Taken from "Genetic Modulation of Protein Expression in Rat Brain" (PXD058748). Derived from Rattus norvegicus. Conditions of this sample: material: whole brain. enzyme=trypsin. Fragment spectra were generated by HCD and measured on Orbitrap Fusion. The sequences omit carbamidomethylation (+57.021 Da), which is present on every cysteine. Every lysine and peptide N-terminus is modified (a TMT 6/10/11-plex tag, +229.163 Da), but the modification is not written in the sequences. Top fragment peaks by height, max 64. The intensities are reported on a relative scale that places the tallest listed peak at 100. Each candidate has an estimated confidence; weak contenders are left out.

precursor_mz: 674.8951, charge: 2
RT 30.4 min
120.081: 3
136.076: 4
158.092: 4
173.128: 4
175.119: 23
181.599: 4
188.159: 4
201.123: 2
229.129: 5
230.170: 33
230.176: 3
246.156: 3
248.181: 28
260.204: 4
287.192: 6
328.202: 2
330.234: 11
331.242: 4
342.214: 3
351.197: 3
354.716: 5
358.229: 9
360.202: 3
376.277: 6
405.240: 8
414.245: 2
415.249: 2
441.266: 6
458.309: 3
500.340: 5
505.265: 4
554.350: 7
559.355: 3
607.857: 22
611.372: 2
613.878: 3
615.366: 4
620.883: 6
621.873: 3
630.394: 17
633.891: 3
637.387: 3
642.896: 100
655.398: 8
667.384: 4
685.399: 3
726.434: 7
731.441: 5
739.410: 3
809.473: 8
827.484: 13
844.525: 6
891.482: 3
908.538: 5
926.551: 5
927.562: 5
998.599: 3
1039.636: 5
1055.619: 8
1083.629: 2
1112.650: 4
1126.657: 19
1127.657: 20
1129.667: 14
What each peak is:
| m/z | ion |
|---|---|
| 175.119 | y1 |
| 246.156 | y2 |
| 458.309 | y4 |
| 559.355 | y5 |
| 630.394 | y6 |
| 731.441 | y7 |
| 844.525 | y8 |
| 287.192 | b1 |
| 358.229 | b2 |
| 505.265 | b3 |
| 891.482 | b7 |
| 158.092 | y1-NH3 |
| 229.129 | y2-NH3 |
| 342.214 | y3-NH3 |
| 927.562 | y9-CH4SO |
| 998.599 | y10-CH4SO |
| 441.266 | b3-CH4SO |
| 554.350 | b4-CH4SO |
| 655.398 | b5-CH4SO |
| 726.434 | b6-CH4SO |
| 827.484 | b7-CH4SO |
| 926.551 | b8-CH4SO |
| 1039.636 | b9-CH4SO |
| 330.234 | a2 |
| 642.896 | precursor-CH4SO²⁺ |
| 230.170 | intact tag |
Top hit: GAM(ox)LTATVLAR
Confidence: near certain
Other contenders: none
PTMs: oxidation on M3 | Backbone bonds with an ion: 9 of 10 | Organism: Rattus norvegicus | Precursor neutral mass: 1347.776 Da | Order taken from the database: V8-L9